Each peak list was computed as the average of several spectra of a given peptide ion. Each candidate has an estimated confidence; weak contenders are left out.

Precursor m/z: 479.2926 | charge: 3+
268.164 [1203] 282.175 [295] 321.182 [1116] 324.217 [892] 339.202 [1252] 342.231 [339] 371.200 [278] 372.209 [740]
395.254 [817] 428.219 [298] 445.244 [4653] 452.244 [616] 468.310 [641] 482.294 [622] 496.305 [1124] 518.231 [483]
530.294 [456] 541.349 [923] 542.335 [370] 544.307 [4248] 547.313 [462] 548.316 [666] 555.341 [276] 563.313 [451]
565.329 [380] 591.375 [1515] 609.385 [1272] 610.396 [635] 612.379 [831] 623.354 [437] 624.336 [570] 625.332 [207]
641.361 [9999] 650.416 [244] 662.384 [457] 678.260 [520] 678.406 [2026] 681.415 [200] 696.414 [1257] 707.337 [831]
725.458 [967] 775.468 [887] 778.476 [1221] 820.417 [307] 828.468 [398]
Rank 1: PILATLSVPVAAQR 0.99
PTMs: none | Backbone bonds with an ion: 8 of 13 | Residues whose order the peaks leave open: P1-L3, A11-R14
Matched peaks:
- 641.361: y6
- 445.244: y4
- 544.307: y5
- 678.406: b7-H2O
- 591.375: b6-H2O
- 609.385: b6
- 696.414: b7
- 268.164: int PVA
- 496.305: b5
- 321.182: y6++
- 324.217: b3
- 395.254: b4
- 468.310: a5
- 610.396: b6 isotope
- 624.336: y6-NH3
- 428.219: y4-NH3
- 625.332: y6-NH3 isotope

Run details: Taxonomy: Zea mays. Method used for fragmentation: CID.